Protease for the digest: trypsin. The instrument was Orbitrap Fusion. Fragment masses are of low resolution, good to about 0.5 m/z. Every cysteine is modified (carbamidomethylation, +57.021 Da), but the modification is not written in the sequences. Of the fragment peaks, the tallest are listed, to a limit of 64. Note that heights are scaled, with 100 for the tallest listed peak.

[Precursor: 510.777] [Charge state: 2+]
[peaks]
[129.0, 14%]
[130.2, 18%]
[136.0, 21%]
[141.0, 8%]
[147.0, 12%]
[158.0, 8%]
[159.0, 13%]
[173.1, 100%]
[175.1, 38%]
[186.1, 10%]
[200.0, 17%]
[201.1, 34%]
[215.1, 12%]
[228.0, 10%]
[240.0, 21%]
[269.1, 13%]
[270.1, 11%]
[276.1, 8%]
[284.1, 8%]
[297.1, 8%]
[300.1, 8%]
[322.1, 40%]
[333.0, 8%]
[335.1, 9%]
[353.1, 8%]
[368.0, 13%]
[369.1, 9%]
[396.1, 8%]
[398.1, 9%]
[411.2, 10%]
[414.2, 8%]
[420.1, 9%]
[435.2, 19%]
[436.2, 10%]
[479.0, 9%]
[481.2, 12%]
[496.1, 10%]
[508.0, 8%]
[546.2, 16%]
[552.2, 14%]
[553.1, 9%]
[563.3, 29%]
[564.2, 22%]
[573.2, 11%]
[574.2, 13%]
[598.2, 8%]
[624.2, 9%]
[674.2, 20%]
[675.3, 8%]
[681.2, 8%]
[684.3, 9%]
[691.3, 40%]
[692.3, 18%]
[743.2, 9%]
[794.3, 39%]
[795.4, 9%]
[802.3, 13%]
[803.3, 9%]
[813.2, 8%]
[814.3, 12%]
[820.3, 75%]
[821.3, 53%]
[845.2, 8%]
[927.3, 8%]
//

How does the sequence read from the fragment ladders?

From precursor m/z 510.777 and charge 2+, the neutral mass comes to 1019.539 Da.

y series | from C-terminus | start H2O + H+ (19.018):
y1 175.1: +156.1 = R
y2 322.1: +147.0 = F
y3 435.2: +113.1 = L/I
y4 563.3: +128.1 = K/Q
y5 691.3: +128.0 = K/Q
y6 820.3: +129.0 = E
Taking the last y ion from MH+ leaves 200.2 = a gap, perhaps A + E, or L/I + S, or T + V

From these steps alone: [200.2]E(K/Q)(K/Q)LFR. Read L as L or I.

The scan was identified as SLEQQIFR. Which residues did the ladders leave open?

200.2: SL, 200.116 by calculation
The peptide's calculated mass is 1019.540 Da.

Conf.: high
Fragment matches: 158.0 is y1-NH3, 173.1 is a2, 175.1 is y1, 201.1 is b2, 322.1 is y2, 435.2 is y3, 546.2 is y4-NH3, 563.3 is y4, 691.3 is y5, 692.3 is y5 isotope, 820.3 is y6